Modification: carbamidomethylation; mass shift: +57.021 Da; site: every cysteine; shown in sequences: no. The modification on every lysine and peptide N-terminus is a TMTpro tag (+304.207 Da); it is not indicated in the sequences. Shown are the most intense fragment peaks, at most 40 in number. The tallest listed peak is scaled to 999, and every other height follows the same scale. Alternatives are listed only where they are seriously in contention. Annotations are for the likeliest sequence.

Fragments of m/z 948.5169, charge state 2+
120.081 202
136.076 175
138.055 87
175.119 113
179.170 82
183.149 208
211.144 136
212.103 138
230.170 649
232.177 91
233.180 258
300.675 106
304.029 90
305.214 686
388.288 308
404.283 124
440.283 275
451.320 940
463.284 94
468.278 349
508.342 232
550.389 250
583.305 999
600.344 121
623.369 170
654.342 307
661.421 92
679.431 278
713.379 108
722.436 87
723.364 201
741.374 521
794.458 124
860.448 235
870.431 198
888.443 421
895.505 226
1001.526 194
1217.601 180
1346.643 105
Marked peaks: 120.08 immonium F, 136.08 immonium Y, 305.21 intact tag, 440.28 a1, 451.32 y1, 468.28 b1, 550.39 y2, 583.31 b2, 654.34 b3, 661.42 y3-H2O, 679.43 y3, 713.38 a4, 723.36 b4-H2O, 741.37 b4, 794.46 y4, 860.45 a5, 870.43 b5-H2O, 888.44 b5, 895.51 y5, 1001.53 b6, 1217.60 b8, 1346.64 b9
Sequences that fit:
1) YDASFITDEVK 99%
Mods: only the fixed ones; Precursor error: +1.0 ppm; Share of listed intensity explained: 70%; Cleavages seen: 10 of 10; Protein match: Microsomal triglyceride transfer protein large subunit (Mttp, D4A1W8); Protein's organism: Rattus norvegicus; Measured neutral mass: 1895.019 Da

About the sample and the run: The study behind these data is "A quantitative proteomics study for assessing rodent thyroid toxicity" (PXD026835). The material is from Rattus norvegicus. Male Wistar rats were fed the direct thyroid toxicant propylthiouracil or the indirect toxicant phenytoin at two doses for 2 or 4 weeks, or 4 weeks plus 2 weeks recovery, with vehicle-diet controls, to study thyroid toxicity by multi-omics. Liver and thyroid proteomes were measured in TMTpro 16-plex mixes, each combining treatment groups, controls and a pooled reference. The runs here are the two fractions of one liver TMT mix. Recorded for this sample: strain: Wistar (RjHan:WI), male; material: liver; fraction: 2. Cleavage enzyme: trypsin. Data were collected with HCD fragmentation on Q Exactive HF.